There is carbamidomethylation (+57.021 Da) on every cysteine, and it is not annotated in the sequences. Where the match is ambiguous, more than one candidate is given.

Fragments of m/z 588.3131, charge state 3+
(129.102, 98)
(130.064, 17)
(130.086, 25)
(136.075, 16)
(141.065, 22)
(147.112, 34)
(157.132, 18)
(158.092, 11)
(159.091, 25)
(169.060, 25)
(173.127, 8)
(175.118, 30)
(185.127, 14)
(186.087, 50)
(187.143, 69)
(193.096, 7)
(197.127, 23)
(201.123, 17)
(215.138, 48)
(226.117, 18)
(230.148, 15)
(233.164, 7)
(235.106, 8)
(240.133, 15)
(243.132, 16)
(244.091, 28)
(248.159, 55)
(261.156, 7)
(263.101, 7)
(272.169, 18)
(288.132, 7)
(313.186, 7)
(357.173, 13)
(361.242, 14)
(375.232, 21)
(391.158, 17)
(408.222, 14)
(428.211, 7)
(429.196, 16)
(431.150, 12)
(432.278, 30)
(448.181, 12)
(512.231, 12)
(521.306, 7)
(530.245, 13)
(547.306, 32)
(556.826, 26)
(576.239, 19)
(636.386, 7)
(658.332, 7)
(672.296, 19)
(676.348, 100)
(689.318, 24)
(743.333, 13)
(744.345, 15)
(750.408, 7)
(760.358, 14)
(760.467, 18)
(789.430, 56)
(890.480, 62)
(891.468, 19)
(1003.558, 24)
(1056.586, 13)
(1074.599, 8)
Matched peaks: 676.348 [y6], 129.102 [y1-H2O], 187.143 [internal-LT-CO], 890.480 [y8], 789.430 [y7], 248.159 [y2], 186.087 [b2], 215.138 [internal-LT], 147.112 [y1], 547.306 [y5], 432.278 [y4], 244.091 [internal-DQ], 130.086 [y1-NH3], 169.060 [b2-NH3], 1003.558 [y9], 689.318 [b6], 197.127 [internal-LT-H2O], 576.239 [b5], 672.296 [b6-NH3], 157.132 [internal-LA-CO], 391.158 [internal-FDQ], 243.132 [internal-LE], 429.196 [internal-LEDA], 230.148 [y2-H2O], 361.242 [y3], 185.127 [internal-LA], 760.358 [b7], 1056.586 [y10-H2O], 357.173 [internal-DQL], 743.333 [b7-NH3], 431.150 [b4-NH3], 448.181 [b4], 158.092 [a2], 1074.599 [y10], 235.106 [internal-FD-CO], 658.332 [y6-H2O], 313.186 [internal-QLA], 263.101 [internal-FD], 428.211 [internal-DQLA]
Peptide: ANFDQLALTLEDAITK, 0.99
Modifications: none | Elemental formula: C78H127N19O27 | Theoretical neutral mass: 1761.9149 Da | Cleavages seen: 13 of 15 | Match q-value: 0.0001 | Neutral mass: 1761.917 Da | Order not fixed by the main ion series: A1-N2, F3-D4

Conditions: The sample is from Trichoplax sp. H2. Metaproteomics of whole Trichoplax H2 animals hosting two intracellular bacterial symbionts. Pooled samples of 10 or 30 individuals were analysed to characterise symbiont physiology. No experimental contrast between conditions is designed. The sample: material: whole animals. The peptides result from digestion with trypsin. Spectra were acquired by HCD fragmentation; the instrument was Q Exactive.